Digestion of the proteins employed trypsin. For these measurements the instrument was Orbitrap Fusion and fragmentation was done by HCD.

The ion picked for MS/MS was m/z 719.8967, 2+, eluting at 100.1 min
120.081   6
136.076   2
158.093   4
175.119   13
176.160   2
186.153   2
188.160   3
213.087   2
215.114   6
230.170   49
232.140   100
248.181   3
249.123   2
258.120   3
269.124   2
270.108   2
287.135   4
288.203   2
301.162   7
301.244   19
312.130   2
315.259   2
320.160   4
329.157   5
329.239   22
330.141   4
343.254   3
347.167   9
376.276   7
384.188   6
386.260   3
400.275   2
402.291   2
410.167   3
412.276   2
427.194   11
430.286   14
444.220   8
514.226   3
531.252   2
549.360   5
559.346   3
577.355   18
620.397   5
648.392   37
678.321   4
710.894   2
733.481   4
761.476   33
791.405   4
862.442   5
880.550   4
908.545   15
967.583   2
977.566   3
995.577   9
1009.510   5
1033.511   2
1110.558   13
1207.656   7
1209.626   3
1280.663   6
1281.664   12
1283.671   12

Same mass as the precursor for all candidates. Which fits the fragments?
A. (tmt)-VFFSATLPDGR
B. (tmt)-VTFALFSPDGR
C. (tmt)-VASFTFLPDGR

Best fit: B
Matched b and y ion counts: 8 for A, 18 for B and 9 for C.

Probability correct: 99%
Peak labels:
m/z 175.119: y1
m/z 232.140: y2
m/z 347.167: y3
m/z 444.220: y4
m/z 531.252: y5
m/z 678.321: y6
m/z 791.405: y7
m/z 862.442: y8
m/z 1009.510: y9
m/z 1110.558: y10
m/z 329.239: b1
m/z 430.286: b2
m/z 577.355: b3
m/z 648.392: b4
m/z 761.476: b5
m/z 908.545: b6
m/z 995.577: b7
m/z 1207.656: b9
m/z 158.093: y1-NH3
m/z 215.114: y2-NH3
m/z 329.157: y3-H2O
m/z 330.141: y3-NH3
m/z 427.194: y4-NH3
m/z 514.226: y5-NH3
m/z 412.276: b2-H2O
m/z 559.346: b3-H2O
m/z 977.566: b7-H2O
m/z 301.244: a1
m/z 402.291: a2
m/z 549.360: a3
m/z 620.397: a4
m/z 733.481: a5
m/z 880.550: a6
m/z 967.583: a7
m/z 710.894: precursor-H2O 2+
m/z 213.087: int. PD
m/z 249.123: int. TF
m/z 270.108: int. PDG
m/z 320.160: int. TFA
m/z 120.081: immonium F
m/z 230.170: whole tag